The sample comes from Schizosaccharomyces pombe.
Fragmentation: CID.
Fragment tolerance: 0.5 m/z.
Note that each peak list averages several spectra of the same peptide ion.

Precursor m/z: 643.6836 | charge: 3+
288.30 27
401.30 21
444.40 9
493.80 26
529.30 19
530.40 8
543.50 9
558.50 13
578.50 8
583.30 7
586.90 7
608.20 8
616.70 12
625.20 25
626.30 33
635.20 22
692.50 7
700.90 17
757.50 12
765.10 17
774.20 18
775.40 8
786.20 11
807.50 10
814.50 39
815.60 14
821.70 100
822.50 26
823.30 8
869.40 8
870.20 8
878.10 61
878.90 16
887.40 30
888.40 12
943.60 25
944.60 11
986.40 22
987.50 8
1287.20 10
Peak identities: {"288.30": "y2", "401.30": "y3", "529.30": "y4", "757.50": "y6", "814.50": "y7", "943.60": "y8", "578.50": "y10^2", "774.20": "b7", "887.40": "b8", "444.40": "b8^2", "986.40": "b9", "493.80": "b9^2", "558.50": "b10^2", "586.90": "b11^2", "700.90": "b13^2", "765.10": "b14^2", "821.70": "b15^2", "878.10": "b16^2", "530.40": "y4 isotope", "815.60": "y7 isotope", "888.40": "b8 isotope", "944.60": "y8 isotope", "987.50": "b9 isotope"}
Top candidate: M(ox)VLDGIELVEGDLQIIR
Assignment confidence: 0.99
Modifications: oxidation on M1 | Formula: C84H145N21O28S | Calculated monoisotopic mass: 1928.0289 Da | Share of listed intensity explained: 69% | Bonds covered: 9 of 16 | From protein: Isoleucine--tRNA ligase, cytoplasmic (irs1, O13651) | Position in protein: 928-944 | Taxon: Schizosaccharomyces pombe | Order not shown by the fragments: M1-E7, D12-L13